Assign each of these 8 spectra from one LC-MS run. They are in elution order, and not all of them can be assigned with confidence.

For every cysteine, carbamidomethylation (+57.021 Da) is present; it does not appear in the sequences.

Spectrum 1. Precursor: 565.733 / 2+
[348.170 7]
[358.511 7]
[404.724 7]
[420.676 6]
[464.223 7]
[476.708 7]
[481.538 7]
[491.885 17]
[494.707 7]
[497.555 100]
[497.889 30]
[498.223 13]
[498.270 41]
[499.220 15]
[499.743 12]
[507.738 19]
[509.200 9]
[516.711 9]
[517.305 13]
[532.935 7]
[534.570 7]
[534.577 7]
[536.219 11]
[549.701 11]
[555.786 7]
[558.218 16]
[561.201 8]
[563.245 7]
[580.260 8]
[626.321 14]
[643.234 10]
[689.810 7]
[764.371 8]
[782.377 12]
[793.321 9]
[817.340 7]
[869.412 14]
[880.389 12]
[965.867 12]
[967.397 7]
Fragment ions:
498.27  y4
869.41  y8-H3PO4
626.32  y5
782.38  y7-H3PO4
793.32  y6
967.40  y8
348.17  y6-H3PO4++
Possible sequences:
1. YSSS(ph)QPEPR	highly likely, 90%
2. YSS(ph)SQPEPR	less likely, 10%
Elemental formula: C44H68N13O20P
Cleavages seen: 4 of 8
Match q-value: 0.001

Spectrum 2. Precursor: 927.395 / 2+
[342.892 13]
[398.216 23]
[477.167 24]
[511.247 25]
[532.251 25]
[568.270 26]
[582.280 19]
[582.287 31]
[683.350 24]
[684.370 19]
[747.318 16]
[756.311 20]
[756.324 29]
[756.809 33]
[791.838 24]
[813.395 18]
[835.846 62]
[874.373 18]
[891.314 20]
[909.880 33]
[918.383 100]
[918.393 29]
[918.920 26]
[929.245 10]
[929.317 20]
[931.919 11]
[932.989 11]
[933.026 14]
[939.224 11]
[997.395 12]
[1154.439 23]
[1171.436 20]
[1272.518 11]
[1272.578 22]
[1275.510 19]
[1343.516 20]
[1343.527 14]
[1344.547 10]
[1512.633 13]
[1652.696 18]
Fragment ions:
756.81  y15++ isotope
582.29  b7
918.39  p-H2O++
511.25  b6
477.17  y3
791.84  y16++
1154.44  y11-NH3
1272.58  b15-H2O
756.31  y15++
1171.44  y11
1652.70  y17-NH3
747.32  y15-H2O++
1343.53  y13
997.40  y9
1272.52  y12
Possible sequences:
1. SPSAPAATSSASSSTSSY(ph)K	more likely than not, 75%
2. something else	less likely, 25%

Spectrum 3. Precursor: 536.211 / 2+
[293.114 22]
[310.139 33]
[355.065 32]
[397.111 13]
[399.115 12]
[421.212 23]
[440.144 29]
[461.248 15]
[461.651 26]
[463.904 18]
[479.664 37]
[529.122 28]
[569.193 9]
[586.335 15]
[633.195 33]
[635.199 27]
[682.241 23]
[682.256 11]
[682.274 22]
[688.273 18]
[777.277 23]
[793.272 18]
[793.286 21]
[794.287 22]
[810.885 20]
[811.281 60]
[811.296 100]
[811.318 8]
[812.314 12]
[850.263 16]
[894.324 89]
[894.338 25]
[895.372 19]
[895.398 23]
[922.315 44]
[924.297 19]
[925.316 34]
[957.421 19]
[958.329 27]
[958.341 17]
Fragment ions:
811.30  y5
894.32  y6-CH4SO
479.66  y6++
925.32  b6
633.20  b4
958.33  y6
682.24  y4
421.21  y3-H2O
793.29  y5-H2O
Possible sequences:
1. IM(ox)EY(ph)YEK	more likely than not, 65%
2. IM(ox)EYY(ph)EK	less likely, 30%

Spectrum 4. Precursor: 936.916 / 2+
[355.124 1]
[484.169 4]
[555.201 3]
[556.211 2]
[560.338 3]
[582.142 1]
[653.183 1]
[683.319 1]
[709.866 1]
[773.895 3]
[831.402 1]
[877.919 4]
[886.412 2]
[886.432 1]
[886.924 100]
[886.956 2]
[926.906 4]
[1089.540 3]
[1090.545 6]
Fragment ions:
555.20  b5-H3PO4
653.18  b5
Possible sequences:
1. HS(ph)CSTKTQSSLDADKK	less likely, 20%
2. HSCS(ph)TKTQSSLDADKK	less likely, 15%
3. HSCST(ph)KTQSSLDADKK	less likely, 10%
4. HSCSTKTQS(ph)SLDADKK	less likely, 5%
5. something else	about even, 50%

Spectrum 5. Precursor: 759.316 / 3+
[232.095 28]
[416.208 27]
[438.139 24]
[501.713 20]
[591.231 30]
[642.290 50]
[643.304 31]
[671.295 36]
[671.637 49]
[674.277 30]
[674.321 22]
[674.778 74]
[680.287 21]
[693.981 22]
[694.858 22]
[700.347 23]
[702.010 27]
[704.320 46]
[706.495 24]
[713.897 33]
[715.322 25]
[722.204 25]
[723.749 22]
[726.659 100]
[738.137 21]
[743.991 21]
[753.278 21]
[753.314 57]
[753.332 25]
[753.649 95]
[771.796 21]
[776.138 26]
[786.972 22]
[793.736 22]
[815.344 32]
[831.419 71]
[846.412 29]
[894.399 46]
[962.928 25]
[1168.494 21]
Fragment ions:
726.66  p-H3PO4+++
753.65  p-H2O+++ isotope
831.42  y9
753.31  p-H2O+++
642.29  y18+++
894.40  y17++
671.30  y19+++
674.28  b12-H3PO4++
416.21  y9++
962.93  y18++
771.80  b13++
Possible sequences:
1. S(ph)PSHSSSNRPFT(ph)PPTSTGGSK	less likely, 20%
2. S(ph)PSHSSS(ph)NRPFTPPTSTGGSK	less likely, 15%
3. S(ph)PSHSS(ph)SNRPFTPPTSTGGSK	less likely, 10%
4. S(ph)PSHS(ph)SSNRPFTPPTSTGGSK	less likely, 10%
5. something else	about even, 45%

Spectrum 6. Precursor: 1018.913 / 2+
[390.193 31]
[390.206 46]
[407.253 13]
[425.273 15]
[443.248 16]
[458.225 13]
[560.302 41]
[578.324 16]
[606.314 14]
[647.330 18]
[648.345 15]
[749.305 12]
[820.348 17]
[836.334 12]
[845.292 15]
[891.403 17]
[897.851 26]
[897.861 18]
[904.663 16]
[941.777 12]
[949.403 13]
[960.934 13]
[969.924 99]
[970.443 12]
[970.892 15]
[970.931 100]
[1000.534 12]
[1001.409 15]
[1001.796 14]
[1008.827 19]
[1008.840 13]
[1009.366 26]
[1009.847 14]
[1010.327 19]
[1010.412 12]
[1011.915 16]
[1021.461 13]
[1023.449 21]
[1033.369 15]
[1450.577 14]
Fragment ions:
969.92  p-H3PO4++
560.30  y6
390.19  y4
897.85  y16++
647.33  y7
891.40  y9
443.25  b4
606.31  b5
1450.58  b13-H3PO4
1010.41  p-NH3++
Possible sequences:
1. LESLYS(ph)DEEDESAVGADK	more likely than not, 80%
2. LESLY(ph)SDEEDESAVGADK	less likely, 10%

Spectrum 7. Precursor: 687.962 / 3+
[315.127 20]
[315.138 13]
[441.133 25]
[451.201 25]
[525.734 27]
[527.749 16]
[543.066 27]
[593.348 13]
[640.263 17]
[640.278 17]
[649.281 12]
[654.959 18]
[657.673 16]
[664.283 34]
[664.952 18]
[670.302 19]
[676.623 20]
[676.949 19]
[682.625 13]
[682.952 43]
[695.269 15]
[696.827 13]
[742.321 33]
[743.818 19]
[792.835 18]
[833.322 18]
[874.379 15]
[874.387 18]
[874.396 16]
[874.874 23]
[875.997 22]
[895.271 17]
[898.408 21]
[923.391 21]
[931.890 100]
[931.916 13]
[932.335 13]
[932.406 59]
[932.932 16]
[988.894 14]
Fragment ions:
931.89  y14++
664.28  y15+++
742.32  y11++
874.87  y13++ isotope
898.41  y7-H2O
315.13  b3
792.84  y12++
640.28  y10-H2O++
874.38  y13++
649.28  y10++
Possible sequences:
1. AQDYTWEDHGY(ph)SLIQR	highly likely, 90%
Elemental formula: C88H125N24O32P
Cleavages seen: 6 of 15
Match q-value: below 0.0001

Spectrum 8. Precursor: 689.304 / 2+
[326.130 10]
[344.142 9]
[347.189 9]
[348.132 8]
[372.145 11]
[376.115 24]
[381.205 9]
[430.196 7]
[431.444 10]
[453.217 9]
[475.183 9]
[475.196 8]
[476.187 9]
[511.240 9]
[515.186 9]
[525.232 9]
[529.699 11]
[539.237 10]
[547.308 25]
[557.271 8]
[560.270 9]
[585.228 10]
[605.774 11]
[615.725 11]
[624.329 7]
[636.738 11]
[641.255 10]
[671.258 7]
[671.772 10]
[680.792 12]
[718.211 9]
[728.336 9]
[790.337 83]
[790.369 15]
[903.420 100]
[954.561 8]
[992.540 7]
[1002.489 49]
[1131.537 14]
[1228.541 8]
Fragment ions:
903.42  y7
790.34  y6
1002.49  y8
547.31  y5
376.12  b3
1131.54  y9
680.79  p-NH3++
585.23  int(EVLY(ph))
515.19  int(Y(ph)SIA)
344.14  int(DEV)
347.19  y3
475.18  b4
1228.54  y10-H2O
557.27  y9-H2O++
Possible sequences:
1. MDEVLY(ph)SIAEK	almost certain, 99%
Elemental formula: C57H93N12O23PS
Cleavages seen: 6 of 10
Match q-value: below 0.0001

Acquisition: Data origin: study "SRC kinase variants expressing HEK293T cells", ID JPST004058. The sample was prepared from Homo sapiens. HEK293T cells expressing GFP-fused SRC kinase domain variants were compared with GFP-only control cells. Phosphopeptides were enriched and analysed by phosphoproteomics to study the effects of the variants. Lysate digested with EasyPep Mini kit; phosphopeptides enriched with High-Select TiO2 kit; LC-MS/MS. Sample details: strain: HEK293T; material: cell lysate; extract: TiO2 phosphopeptide enrichment. The enzyme used for digestion was trypsin.